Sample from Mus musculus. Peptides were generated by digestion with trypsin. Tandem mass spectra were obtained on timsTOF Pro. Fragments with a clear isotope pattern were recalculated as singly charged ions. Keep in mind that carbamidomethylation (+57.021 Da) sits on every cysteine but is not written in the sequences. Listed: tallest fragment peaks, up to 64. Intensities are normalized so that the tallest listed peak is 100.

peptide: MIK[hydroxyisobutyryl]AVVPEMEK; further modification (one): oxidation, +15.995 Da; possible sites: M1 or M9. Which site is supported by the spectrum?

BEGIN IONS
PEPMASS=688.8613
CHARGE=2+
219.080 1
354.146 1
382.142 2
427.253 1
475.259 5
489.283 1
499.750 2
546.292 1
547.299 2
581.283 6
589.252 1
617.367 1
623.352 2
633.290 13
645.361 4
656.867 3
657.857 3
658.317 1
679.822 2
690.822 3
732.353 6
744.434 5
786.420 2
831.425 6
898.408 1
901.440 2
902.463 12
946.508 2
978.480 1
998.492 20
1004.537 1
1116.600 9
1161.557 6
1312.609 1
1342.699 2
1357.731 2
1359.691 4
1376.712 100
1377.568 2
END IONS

Checked against y5 at 633.290, y8 at 902.463 and y9 at 1116.600: M1 fits, no fit for M9. Answer: M1 (M[Oxidation]IK[hydroxyisobutyryl]AVVPEMEK).

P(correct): 90%
Matched peaks: 633.290 y5; 732.353 y6; 831.425 y7; 902.463 y8; 1116.600 y9; 475.259 b3; 546.292 b4; 645.361 b5; 744.434 b6; 617.367 a5; 1376.712 precursor